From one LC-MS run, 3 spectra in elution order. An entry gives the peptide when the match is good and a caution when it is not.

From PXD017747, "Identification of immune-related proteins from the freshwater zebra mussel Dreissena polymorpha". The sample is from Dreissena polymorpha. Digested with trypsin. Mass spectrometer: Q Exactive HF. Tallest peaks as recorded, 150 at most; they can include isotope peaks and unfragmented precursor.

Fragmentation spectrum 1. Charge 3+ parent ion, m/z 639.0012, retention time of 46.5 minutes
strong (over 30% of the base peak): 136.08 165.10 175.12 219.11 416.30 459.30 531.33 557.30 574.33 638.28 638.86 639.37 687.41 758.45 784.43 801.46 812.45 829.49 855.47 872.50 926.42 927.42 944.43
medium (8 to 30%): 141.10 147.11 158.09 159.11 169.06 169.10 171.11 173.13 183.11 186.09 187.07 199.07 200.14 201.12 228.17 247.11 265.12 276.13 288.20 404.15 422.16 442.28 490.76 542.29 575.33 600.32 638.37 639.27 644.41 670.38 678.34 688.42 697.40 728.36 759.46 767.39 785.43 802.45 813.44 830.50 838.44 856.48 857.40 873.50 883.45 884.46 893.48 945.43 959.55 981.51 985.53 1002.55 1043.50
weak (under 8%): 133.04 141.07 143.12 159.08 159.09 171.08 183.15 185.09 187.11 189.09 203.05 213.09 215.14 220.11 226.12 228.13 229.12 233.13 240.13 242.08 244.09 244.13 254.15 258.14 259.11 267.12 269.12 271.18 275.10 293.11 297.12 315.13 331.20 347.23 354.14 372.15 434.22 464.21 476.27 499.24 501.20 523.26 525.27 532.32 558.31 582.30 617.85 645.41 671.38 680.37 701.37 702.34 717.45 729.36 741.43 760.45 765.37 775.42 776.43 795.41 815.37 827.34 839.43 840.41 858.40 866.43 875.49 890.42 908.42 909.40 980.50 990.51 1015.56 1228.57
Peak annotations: y1 = 175.12, y2 = 288.20, y3 = 459.30, y4 = 574.33, y5 = 687.41, y6 = 801.46, y7 = 872.50, b2 = 228.17, b5 = 542.29, b7 = 728.36, b8 = 857.40, b9 = 944.43, b10 = 1043.50, b12 = 1228.57, y1-NH3 = 158.09, y2-NH3 = 271.18, y3-NH3 = 442.28, y4-NH3 = 557.30, y5-NH3 = 670.38, y6-NH3 = 784.43, y7-NH3 = 855.47, y12-H2O(2+) = 678.34, b5-NH3 = 525.27, b9-H2O = 926.42, b9-NH3(2+) = 464.21, internal VA-CO = 143.12, internal GE-CO = 159.08, internal SV-CO = 159.11, internal GE-H2O = 169.06, internal SV-H2O = 169.10, internal VA = 171.11, internal NA = 186.09, internal GE = 187.07, internal SV = 187.11, internal NL-CO = 200.14, internal LD-CO = 201.12, internal NL = 228.13, internal LD = 229.12, internal KE-H2O = 240.13, internal EN = 244.09, internal KE = 258.14, internal ENA-H2O = 297.12, internal ENA = 315.13, y4-NH3+i = 558.31, y4+i = 575.33, y5+i = 688.42, b7+i = 729.36, y6-NH3+i = 785.43, y7-NH3+i = 856.48, b8+i = 858.40, y7+i = 873.50, b9-H2O+i = 927.42, b9+i = 945.43
Match: VKENAGEESVANLDK[Carbamyl]LR - very likely, 90%

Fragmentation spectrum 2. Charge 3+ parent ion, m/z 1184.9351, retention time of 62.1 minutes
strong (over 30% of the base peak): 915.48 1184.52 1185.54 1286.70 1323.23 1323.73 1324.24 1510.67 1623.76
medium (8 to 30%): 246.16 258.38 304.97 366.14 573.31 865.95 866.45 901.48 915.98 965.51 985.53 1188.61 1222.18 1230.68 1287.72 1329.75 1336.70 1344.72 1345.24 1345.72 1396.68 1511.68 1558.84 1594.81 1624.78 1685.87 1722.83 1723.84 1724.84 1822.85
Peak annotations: y15 = 1510.67, y16 = 1623.76, y17 = 1722.83, b13 = 1336.70, b16(2+) = 865.95, b17(2+) = 915.48, b16(2+)+i = 866.45, b17(2+)+i = 915.98, y15+i = 1511.68, y17+i = 1723.84, y17+2i = 1724.84
Match: TERPVNSAALSPLQEHVVLGGGQEAMEVTTSSTR with an M+1 precursor - toss-up, 60%; something else - toss-up, 40%

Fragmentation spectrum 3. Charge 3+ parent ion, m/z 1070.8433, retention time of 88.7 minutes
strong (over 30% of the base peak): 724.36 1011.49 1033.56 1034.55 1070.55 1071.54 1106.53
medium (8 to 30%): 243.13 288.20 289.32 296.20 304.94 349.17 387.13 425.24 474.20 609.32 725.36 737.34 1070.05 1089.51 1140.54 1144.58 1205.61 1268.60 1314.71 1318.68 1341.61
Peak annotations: y3 = 349.17, y5 = 609.32, y6 = 724.36, y9 = 1033.56, y24(2+) = 1341.61, y10-NH3 = 1144.58, b3-H2O = 296.20, internal PVID = 425.24, internal PGFGD = 474.20, y6+i = 725.36, y9+i = 1034.55
Match: LTVVDTPGFGDAVDNSNC[Carbamidomethyl]WQPVIDFIDSK with an M+1 precursor - toss-up, 60%; something else - toss-up, 40%